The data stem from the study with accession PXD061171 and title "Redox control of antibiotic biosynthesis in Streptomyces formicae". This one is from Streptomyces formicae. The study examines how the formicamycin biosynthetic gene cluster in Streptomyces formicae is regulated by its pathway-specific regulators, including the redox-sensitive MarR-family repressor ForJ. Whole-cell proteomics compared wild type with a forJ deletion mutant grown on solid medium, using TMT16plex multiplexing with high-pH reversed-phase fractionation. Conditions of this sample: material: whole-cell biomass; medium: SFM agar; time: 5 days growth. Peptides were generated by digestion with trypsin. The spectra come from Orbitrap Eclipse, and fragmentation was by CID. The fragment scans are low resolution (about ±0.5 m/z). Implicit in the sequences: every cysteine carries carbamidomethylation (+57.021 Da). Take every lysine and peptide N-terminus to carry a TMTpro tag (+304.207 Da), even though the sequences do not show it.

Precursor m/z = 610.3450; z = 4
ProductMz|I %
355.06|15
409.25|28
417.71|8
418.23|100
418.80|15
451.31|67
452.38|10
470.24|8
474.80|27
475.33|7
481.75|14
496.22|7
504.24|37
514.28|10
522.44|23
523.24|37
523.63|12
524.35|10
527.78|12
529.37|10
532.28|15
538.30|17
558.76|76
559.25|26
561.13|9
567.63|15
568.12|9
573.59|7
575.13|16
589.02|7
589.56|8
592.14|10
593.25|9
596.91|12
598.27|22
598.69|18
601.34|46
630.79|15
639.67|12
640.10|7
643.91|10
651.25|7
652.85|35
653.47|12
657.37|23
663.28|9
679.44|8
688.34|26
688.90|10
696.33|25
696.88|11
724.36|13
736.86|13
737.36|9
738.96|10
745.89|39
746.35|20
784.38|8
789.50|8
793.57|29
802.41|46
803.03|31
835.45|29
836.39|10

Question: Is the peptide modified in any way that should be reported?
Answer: None.

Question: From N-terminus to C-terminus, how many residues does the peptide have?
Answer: Residue count: 18.

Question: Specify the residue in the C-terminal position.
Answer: Lysine, K.

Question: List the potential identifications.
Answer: LDAEQTTASGLVIPDTAK
Match probability: 0.99

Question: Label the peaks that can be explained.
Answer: b1 at 418.23, y1 at 451.31, b13^2 at 802.41, b12^2 at 745.89, y2-H2O at 504.24, y10^2 at 652.85, y5 at 835.45, y11^2 at 688.34, b11^2 at 696.33, y2 at 522.44, y5 M+1 at 836.39, y12^2 at 738.96, y1 M+1 at 452.38, y13^2 at 789.50, b10^2 at 640.10

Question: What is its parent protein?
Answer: Co-chaperonin GroES (groES, A0A291QE72), residues 22 to 39.

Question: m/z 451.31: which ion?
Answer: The m/z 451.31 peak is y1, meaning the last residue (K), charge 1+.

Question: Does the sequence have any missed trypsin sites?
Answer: Zero missed sites.

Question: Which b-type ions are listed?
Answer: b1, b10, b11, b12 and b13.